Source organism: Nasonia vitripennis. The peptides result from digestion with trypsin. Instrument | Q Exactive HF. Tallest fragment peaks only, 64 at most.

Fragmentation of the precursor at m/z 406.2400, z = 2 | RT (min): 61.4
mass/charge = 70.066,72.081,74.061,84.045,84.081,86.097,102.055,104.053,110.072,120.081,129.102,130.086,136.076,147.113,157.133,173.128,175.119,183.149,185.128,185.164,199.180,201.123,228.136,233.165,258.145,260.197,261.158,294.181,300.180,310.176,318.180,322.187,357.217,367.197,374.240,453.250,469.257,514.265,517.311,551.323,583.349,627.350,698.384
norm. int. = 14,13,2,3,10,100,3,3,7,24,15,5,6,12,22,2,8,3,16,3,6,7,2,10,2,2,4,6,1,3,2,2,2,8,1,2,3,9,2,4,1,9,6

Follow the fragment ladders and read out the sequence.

Neutral mass 810.465 Da (precursor m/z 406.2400, 2+).

y ions read from the C-terminal end; the starting point is water plus a proton (19.018):
y1 147.113: +128.095 = K
y2 310.176: +163.063 = Y
y3 367.197: +57.021 = G
y4 514.265: +147.068 = F
y5 627.350: +113.085 = L/I
y6 698.384: +71.034 = A
Last y ion to MH+: 113.09 = L/I

The match is LALFGYK (calculated mass 810.464 Da). The masses do not tell L from I, so that choice is not read from the ladders.

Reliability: 99%
Interpreted peaks: 84.081 immonium K-NH3, 86.097 immonium L/I, 120.081 immonium F, 129.102 y1-H2O, 130.086 y1-NH3, 136.076 immonium Y, 147.113 y1, 157.133 a2, 185.128 b2, 233.165 internal-LF-CO, 261.158 internal-LF, 310.176 y2, 318.180 internal-LFG, 367.197 y3, 514.265 y4, 627.350 y5, 698.384 y6